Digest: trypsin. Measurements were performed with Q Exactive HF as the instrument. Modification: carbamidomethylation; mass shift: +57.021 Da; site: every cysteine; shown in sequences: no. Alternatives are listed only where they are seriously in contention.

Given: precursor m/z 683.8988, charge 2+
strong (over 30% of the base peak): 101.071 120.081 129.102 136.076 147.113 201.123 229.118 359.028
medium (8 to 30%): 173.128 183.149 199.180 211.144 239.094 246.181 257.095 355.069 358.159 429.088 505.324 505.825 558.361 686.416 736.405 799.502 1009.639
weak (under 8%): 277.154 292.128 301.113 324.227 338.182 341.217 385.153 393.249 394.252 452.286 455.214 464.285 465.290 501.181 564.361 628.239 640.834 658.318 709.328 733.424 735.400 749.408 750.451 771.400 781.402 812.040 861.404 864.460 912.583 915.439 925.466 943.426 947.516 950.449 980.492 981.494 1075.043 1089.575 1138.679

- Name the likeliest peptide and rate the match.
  {"DIEPLLQANLIK": 0.99}

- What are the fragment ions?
  immonium Q = 101.071, y1-H2O = 129.102, y1 = 147.113, a2 = 201.123, b2 = 229.118, internal PLL = 324.227, internal NLI = 341.217, b3 = 358.159, internal PLLQ = 452.286, b4 = 455.214, y9++ = 505.324, y9++ iso1 = 505.825, y5 = 558.361, y6 = 686.416, y7 = 799.502, y8 = 912.583, y9 = 1009.639, y10 = 1138.679

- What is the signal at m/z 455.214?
  Assignment for m/z 455.214: b4, i.e. the first 4 residues (DIEP), charge 1+.

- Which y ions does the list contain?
  y1, y5, y6, y7, y8, y9 and y10.

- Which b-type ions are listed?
  b2, b3 and b4.

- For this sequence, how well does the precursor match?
  The m/z calculates to 683.9007, so the error is -2.7 ppm.